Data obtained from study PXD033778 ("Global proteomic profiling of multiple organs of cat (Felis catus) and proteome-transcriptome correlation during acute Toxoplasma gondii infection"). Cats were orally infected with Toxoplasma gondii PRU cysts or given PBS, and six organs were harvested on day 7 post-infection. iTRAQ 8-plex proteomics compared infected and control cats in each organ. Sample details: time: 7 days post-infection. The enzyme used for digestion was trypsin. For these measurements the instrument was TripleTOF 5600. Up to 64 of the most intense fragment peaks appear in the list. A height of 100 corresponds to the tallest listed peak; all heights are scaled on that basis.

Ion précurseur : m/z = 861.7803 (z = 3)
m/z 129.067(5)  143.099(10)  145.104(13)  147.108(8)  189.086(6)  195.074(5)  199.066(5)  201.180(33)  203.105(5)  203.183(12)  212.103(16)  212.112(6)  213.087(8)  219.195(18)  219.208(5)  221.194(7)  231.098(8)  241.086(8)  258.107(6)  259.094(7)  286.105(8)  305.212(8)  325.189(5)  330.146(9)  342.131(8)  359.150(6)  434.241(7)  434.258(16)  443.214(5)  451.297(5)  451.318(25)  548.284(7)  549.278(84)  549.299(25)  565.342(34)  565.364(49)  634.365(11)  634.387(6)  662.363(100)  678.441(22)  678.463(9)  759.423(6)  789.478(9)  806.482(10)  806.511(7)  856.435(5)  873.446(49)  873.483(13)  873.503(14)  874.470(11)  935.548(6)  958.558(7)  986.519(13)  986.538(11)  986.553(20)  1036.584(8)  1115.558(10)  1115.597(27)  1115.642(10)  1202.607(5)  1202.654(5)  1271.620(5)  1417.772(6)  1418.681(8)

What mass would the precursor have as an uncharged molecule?
The m/z less the proton mass (1.00728), all multiplied by 3, is 2582.319 Da.

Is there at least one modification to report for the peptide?
Affirmative: an iTRAQ 8-plex tag on the N-terminus and an iTRAQ 8-plex tag on K17.

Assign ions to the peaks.
ion	m/z
y1 +K[iTRAQ8plex]	451.318
y2 +N	565.364
y3 +I	678.441
y4 +Q	806.511
y5 +E	935.548
y6 +T	1036.584
b1 +[iTRAQ8plex]-E	434.258
b2 +D	549.278
b3 +L	662.363
b4 +P	759.423
b5 +N	873.446
b6 +L	986.553
b7 +E	1115.597
b8 +S	1202.607
b10 +SE	1418.681
y4-NH3	789.478
b5-NH3	856.435
b9-H2O	1271.620
a3	634.365
internal-PN	212.103
internal-ET-H2O	213.087
internal-ET	231.098
internal-EQ	258.107
internal-EE	259.094
internal-LPN	325.189
cleaved tag	305.212

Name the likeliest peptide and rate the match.
[iTRAQ8plex]-EDLPNLESSEETEQINK[iTRAQ8plex] [99%]

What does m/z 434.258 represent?
m/z 434.258 corresponds to b1, i.e. the first residue (E), charge 1+.

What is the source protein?
Vacuolar protein sorting-associated protein 35 (VPS35, A0ABI7W6R7), residues 767 to 783.

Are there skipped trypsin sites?
No, none.

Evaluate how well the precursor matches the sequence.
The error is +0.7 ppm relative to the theoretical m/z of 861.7797.